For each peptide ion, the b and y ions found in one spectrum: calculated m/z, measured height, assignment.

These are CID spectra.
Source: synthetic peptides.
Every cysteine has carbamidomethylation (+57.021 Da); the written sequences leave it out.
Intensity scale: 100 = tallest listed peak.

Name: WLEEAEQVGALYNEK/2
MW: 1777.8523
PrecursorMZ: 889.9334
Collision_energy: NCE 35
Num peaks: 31
276.155 1 y2
300.171 4 b2
390.198 13 y3
429.213 6 b3
447.240 1 y8^2+
511.269 1 y9^2+
553.262 33 y4
558.256 6 b4
611.309 3 y11^2+
629.293 7 b5
666.346 31 y5
737.383 19 y6
740.352 10 y13^2+
758.336 11 b6
794.404 100 y7
796.894 4 y14^2+
886.394 1 b7
893.473 2 y8
985.463 47 b8
1021.531 21 y9
1042.484 10 b9
1113.521 20 b10
1150.574 30 y10
1221.611 19 y11
1226.605 25 b11
1350.654 16 y12
1389.668 17 b12
1479.696 19 y13
1503.711 4 b13
1592.780 1 y14
1632.754 5 b14

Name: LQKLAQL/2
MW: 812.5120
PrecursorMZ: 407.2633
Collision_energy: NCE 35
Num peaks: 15
132.102 6 y1
242.150 46 b2
242.168 46 b4^2+
260.160 7 y2
277.687 1 b5^2+
331.198 4 y3
341.716 39 b6^2+
350.721 9 y6^2+
370.245 5 b3
444.282 7 y4
483.329 5 b4
554.366 14 b5
572.377 100 y5
682.425 20 b6
700.435 19 y6

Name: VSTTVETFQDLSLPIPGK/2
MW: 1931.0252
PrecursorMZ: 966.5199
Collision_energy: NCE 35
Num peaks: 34
301.187 29 y3
389.203 1 b4
414.271 1 y4
470.279 1 y9^2+
488.271 1 b5
511.324 18 y5
534.308 1 y10^2+
617.314 1 b6
624.408 14 y6
711.440 9 y7
718.362 1 b7
722.888 1 y13^2+
772.422 1 y14^2+
822.946 1 y15^2+
824.524 5 y8
865.430 2 b8
873.470 1 y16^2+
939.551 7 y9
993.489 1 b9
1067.609 6 y10
1108.516 4 b10
1214.678 5 y11
1221.600 5 b11
1308.632 11 b12
1315.726 6 y12
1421.716 21 b13
1444.768 9 y13
1518.769 1 b14
1543.837 1 y14
1631.853 100 b15
1644.884 1 y15
1728.905 1 b16
1745.932 1 y16
1785.927 1 b17

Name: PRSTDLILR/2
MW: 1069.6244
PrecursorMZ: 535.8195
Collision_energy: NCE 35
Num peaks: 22
175.119 10 y1
254.161 9 b2
257.689 1 y4^2+
279.138 1 b5^2+
288.203 4 y2
315.203 1 y5^2+
335.680 1 b6^2+
341.193 1 b3
392.222 1 b7^2+
401.287 3 y3
409.243 1 y7^2+
442.241 2 b4
448.764 1 b8^2+
487.293 5 y8^2+
514.371 100 y4
557.268 82 b5
629.398 4 y5
670.352 9 b6
730.446 4 y6
783.436 22 b7
817.478 27 y7
896.520 22 b8

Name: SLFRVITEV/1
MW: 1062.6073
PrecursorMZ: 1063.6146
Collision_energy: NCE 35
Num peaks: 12
348.177 3 y3
348.192 3 b3
461.261 1 y4
504.293 29 b4
560.329 1 y5
603.361 10 b5
716.430 16 y6
716.445 16 b6
817.493 8 b7
863.499 7 y7
946.536 100 b8
976.583 1 y8

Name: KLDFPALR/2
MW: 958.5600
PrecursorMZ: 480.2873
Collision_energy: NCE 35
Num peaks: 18
175.119 4 y1
228.650 1 y4^2+
242.186 8 b2
288.203 1 y2
301.171 1 b5^2+
302.184 1 y5^2+
357.213 24 b3
359.240 2 y3
393.231 1 b7^2+
416.240 1 y7^2+
456.293 42 y4
504.282 8 b4
601.334 1 b5
603.361 77 y5
672.372 1 b6
718.388 100 y6
785.456 6 b7
831.472 84 y7

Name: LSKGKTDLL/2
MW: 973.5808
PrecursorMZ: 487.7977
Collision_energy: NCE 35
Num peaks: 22
201.123 17 b2
245.186 15 y2
257.671 1 b5^2+
295.181 1 y5^2+
308.195 1 b6^2+
323.692 1 y6^2+
329.218 9 b3
360.213 2 y3
365.708 8 b7^2+
386.240 5 b4
387.740 100 y7^2+
422.250 99 b8^2+
431.256 94 y8^2+
461.261 13 y4
514.335 6 b5
589.356 6 y5
615.382 4 b6
646.377 66 y6
730.409 39 b7
774.472 26 y7
843.493 20 b8
861.504 10 y8

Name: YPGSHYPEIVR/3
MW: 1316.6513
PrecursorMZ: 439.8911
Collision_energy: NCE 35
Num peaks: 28
175.119 1 y1
194.139 1 y3^2+
258.661 1 y4^2+
261.123 7 b2
271.622 3 b5^2+
274.187 2 y2
307.187 35 y5^2+
318.145 1 b3
353.153 14 b6^2+
387.271 5 y3
388.719 11 y6^2+
401.680 1 b7^2+
405.177 1 b4
457.248 3 y7^2+
466.201 2 b8^2+
500.764 2 y8^2+
516.314 3 y4
522.743 2 b9^2+
529.275 72 y9^2+
542.236 15 b5
572.277 1 b10^2+
577.801 100 y10^2+
613.367 23 y5
705.299 10 b6
776.430 2 y6
913.489 1 y7
931.394 1 b8
1044.479 1 b9

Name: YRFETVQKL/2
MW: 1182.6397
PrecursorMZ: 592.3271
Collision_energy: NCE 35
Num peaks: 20
244.166 1 y4^2+
260.197 16 y2
294.689 1 y5^2+
320.172 6 b2
349.169 1 b5^2+
388.255 4 y3
398.703 1 b6^2+
462.732 2 b7^2+
467.240 1 b3
487.324 2 y4
510.795 1 y8^2+
526.780 6 b8^2+
596.283 3 b4
697.330 9 b5
717.414 1 y6
796.399 47 b6
864.483 3 y7
924.457 100 b7
1020.584 1 y8
1052.552 4 b8

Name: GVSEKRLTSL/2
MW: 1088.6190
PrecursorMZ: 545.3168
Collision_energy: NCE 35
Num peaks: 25
157.097 2 b2
219.134 6 y2
244.129 3 b3
251.137 1 b5^2+
295.187 1 y5^2+
320.182 2 y3
329.188 1 b6^2+
359.235 9 y6^2+
373.172 2 b4
385.730 1 b7^2+
423.756 7 y7^2+
433.266 1 y4
436.253 11 b8^2+
467.272 100 y8^2+
479.769 13 b9^2+
501.267 2 b5
516.806 5 y9^2+
589.367 18 y5
657.368 6 b6
717.462 28 y6
770.452 7 b7
846.504 8 y7
871.500 5 b8
933.536 25 y8
958.532 1 b9

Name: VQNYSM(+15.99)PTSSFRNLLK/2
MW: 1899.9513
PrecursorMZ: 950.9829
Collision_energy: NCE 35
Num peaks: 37
342.177 6 b3
373.281 2 y3
482.782 1 y8^2+
487.324 4 y4
505.241 11 b4
533.306 1 y9^2+
581.833 3 y10^2+
592.273 3 b5
643.425 9 y5
655.350 2 y11^2+
698.866 7 y12^2+
707.825 3 b12^2+
739.308 15 b6
764.846 10 b13^2+
780.398 17 y13^2+
790.493 15 y6
821.388 17 b14^2+
836.361 7 b7
837.419 59 y14^2+
877.525 22 y7
877.930 22 b15^2+
901.449 11 y15^2+
937.408 3 b8
964.557 14 y8
1024.440 2 b9
1065.605 5 y9
1111.472 1 b10
1162.658 100 y10
1258.541 1 b11
1309.693 12 y11
1396.725 19 y12
1414.642 7 b12
1528.685 5 b13
1559.789 4 y13
1641.769 10 b14
1673.832 5 y14
1754.853 5 b15

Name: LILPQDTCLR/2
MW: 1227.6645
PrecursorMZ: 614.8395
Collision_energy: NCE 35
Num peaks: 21
175.119 2 y1
227.175 21 b2
288.203 1 y2
332.658 1 y5^2+
340.259 18 b3
437.312 1 b4
445.213 88 y7^2+
448.234 1 y3
501.755 89 y8^2+
549.281 6 y4
558.298 1 y9^2+
565.371 1 b5
664.308 3 y5
680.398 5 b6
781.445 1 b7
792.367 3 y6
889.420 100 y7
941.476 1 b8
1002.504 22 y8
1054.560 9 b9
1115.588 1 y9

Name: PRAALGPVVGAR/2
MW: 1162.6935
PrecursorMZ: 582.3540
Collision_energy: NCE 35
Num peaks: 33
175.119 8 y1
246.156 1 y2
254.161 27 b2
283.674 2 b6^2+
299.687 1 y6^2+
303.178 5 y3
325.198 6 b3
328.198 1 y7^2+
332.200 9 b7^2+
381.735 5 b8^2+
384.740 1 y8^2+
396.235 7 b4
402.246 6 y4
420.259 1 y9^2+
431.269 2 b9^2+
455.777 1 y10^2+
459.780 5 b10^2+
495.298 5 b11^2+
501.314 3 y5
509.319 11 b5
533.828 13 y11^2+
566.341 15 b6
598.367 20 y6
655.389 64 y7
663.394 2 b7
762.462 30 b8
768.473 31 y8
839.510 32 y9
861.531 25 b9
910.547 100 y10
918.552 9 b10
989.589 26 b11
1066.648 1 y11